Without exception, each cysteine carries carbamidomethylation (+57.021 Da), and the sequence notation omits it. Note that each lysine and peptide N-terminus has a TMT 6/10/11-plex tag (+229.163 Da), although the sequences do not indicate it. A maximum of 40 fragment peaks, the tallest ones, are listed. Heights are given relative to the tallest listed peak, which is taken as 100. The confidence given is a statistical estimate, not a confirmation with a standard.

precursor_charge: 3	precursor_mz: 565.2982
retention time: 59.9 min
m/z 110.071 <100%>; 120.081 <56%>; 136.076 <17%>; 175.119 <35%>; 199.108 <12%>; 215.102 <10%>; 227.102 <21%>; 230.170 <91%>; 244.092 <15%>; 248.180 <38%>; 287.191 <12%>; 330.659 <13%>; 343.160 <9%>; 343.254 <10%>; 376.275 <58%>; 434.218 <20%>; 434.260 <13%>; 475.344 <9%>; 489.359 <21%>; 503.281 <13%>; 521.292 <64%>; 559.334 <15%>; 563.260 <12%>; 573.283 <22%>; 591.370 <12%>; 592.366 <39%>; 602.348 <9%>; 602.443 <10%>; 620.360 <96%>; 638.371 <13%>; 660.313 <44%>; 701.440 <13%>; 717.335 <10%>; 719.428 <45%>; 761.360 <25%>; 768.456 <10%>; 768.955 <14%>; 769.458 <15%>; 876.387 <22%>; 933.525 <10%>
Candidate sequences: {"GFSVVVDTPEMQR": "almost certain"}
Formula: C71[13C]4H121N18[15N]O23S; Intensity explained: 62%; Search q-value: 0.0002; Protein match: LIM and SH3 domain protein 1 (LOC100710506, I3KPJ1); Precursor neutral mass: 1692.873 Da; Stretches of unproven order: M11-Q12
Annotated peaks:
y1	175.119
y3	434.218
y4	563.260
y5	660.313
y5^2+	330.659
y6	761.360
y7	876.387
b1	287.191
b2	434.260
b3	521.292
b4	620.360
b5	719.428
b7	933.525
b3-18	503.281
b4-18	602.348
a4	592.366
TP internal	199.108
VD internal	215.102
PE internal	227.102
F immonium	120.081
whole tag	230.170

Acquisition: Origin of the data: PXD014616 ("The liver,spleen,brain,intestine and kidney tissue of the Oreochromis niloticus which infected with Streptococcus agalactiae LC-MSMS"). Organism: Oreochromis niloticus niloticus. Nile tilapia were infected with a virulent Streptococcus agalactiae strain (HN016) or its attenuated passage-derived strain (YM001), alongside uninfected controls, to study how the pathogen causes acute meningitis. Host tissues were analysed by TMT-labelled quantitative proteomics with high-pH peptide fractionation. The sample: fraction: 10. Proteolysis: trypsin. Spectra were recorded on Q Exactive using HCD fragmentation.